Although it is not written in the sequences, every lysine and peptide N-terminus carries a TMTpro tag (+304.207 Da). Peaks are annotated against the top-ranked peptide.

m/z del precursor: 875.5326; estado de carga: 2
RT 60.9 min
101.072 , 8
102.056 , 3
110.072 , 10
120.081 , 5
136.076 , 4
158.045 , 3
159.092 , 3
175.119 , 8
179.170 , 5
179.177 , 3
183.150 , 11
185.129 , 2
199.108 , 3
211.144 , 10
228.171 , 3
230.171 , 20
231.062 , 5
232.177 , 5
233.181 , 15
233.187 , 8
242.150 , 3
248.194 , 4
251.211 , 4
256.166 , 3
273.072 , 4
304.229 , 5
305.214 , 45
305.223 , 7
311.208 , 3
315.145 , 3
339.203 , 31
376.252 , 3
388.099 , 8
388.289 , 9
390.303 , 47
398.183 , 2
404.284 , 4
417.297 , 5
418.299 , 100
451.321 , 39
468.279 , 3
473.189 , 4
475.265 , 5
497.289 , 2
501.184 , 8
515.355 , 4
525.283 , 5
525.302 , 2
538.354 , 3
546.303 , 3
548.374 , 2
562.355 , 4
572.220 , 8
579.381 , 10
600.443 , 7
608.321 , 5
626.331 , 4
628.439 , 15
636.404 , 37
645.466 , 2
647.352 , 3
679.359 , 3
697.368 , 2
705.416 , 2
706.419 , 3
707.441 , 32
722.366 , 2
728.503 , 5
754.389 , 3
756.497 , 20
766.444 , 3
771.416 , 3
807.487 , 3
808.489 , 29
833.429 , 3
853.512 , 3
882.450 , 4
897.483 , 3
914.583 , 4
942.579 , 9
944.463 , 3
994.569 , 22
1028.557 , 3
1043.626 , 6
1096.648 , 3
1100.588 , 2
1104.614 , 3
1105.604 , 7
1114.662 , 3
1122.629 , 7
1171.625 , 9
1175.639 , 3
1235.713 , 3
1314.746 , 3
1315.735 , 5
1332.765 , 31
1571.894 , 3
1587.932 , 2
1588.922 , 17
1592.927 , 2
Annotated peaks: 451.32: y1 +K, 579.38: y2 +Q, 636.40: y3 +G, 707.44: y4 +A, 808.49: y5 +T, 994.57: y6 +W, 1122.63: y7 +Q, 1235.71: y8 +L, 1332.77: y9 +P, 418.30: b1 +L, 515.36: b2 +P, 628.44: b3 +L, 756.50: b4 +Q, 942.58: b5 +W, 1043.63: b6 +T, 1114.66: b7 +A, 562.36: y2-NH3, 1104.61: y7-H2O, 1105.60: y7-NH3, 1314.75: y9-H2O, 1315.74: y9-NH3, 1096.65: b7-H2O, 390.30: a1, 600.44: a3, 728.50: a4, 914.58: a5, 183.15: int. PL-CO, 211.14: int. PL, 242.15: int. LQ, 315.15: int. QW, 339.20: int. PLQ, 525.28: int. PLQW, 626.33: int. PLQWT, 697.37: int. PLQWTA, 101.07: immonium Q, 159.09: immonium W, 305.21: whole tag
Peptide call: LPLQWTAGQK
Probability: 0.99
Elemental formula: C69[13C]14H134N16[15N]4O20
Precursor error: +4.1 ppm
Bonds covered: 9 of 9
From protein: CD177 antigen (Cd177, Q8R2S8)
Residues: 416-425
Organism: Mus musculus
Precursor neutral mass: 1749.051 Da
Stretches of unproven order: none

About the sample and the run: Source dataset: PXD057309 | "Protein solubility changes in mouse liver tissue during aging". The sample was prepared from Mus musculus. The sample: run type: fraction series; material: liver; fraction: 15. Protein cleavage by trypsin. MS instrument: Orbitrap Exploris 480 | fragmentation: HCD.